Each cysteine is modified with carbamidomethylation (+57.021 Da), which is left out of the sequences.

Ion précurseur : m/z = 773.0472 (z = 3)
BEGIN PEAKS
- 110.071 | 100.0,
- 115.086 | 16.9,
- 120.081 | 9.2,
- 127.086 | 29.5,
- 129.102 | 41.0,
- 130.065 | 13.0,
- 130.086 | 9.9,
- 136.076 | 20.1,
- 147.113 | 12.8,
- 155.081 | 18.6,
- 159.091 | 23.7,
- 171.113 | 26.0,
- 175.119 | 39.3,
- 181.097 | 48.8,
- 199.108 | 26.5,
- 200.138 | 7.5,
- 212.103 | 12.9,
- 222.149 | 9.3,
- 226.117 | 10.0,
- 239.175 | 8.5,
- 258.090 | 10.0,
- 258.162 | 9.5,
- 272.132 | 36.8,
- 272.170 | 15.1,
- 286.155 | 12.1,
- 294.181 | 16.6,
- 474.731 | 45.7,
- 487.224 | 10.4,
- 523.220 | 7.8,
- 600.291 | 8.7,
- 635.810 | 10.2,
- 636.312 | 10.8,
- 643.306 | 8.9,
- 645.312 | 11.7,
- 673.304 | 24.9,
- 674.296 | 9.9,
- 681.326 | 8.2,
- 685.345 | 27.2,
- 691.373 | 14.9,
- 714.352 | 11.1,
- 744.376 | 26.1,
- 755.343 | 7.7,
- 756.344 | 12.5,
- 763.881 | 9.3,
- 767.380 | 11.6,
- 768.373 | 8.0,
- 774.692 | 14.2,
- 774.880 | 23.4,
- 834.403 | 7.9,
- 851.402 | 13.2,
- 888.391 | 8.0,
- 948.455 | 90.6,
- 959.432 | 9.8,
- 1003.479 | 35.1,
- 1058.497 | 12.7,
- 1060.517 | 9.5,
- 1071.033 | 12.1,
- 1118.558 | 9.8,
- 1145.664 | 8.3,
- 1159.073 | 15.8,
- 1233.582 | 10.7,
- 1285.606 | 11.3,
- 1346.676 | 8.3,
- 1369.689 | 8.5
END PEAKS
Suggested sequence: PTLPNSSHHLDAVPCSTTINR (0.99)
Modified residues: only the fixed ones
Monoisotopic mass: 2316.1281 Da
Precursor error: -3.6 ppm
Matched intensity: 55%
Cleavages seen: 11 of 20
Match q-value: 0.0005
Taxon: Homo sapiens
Neutral mass: 2316.120 Da
Residues the ladder does not order: P1-T2, P4-H8, S16-N20
Matched peaks: 175.119 = y1, 691.373 = y6, 851.402 = y7, 948.455 = y8, 474.731 = y8++, 1118.558 = y10, 1233.582 = y11, 1346.676 = y12, 1003.479 = y18++, 199.108 = b2, 834.403 = b8, 600.291 = b11++, 635.810 = b12++, 1369.689 = b13, 685.345 = b13++, 272.132 = y2-NH3, 181.097 = b2-H2O, 294.181 = b3-H2O, 171.113 = a2, 767.380 = prec-NH3+++, 1159.073 = prec++, 212.103 = int(PN), 258.090 = int(PC), 110.071 = imm. H, 636.312 = b12++ isotope

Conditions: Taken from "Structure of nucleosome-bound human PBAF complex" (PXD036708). organism=Homo sapiens. Sample conditions: strain: Expi293F; material: purified recombinant PBAF complex bound to acetylated nucleosome; treatment: DSS cross-linking with ADP-BeF3. Digestion: trypsin. Acquisition details: instrument Q Exactive, fragmentation HCD.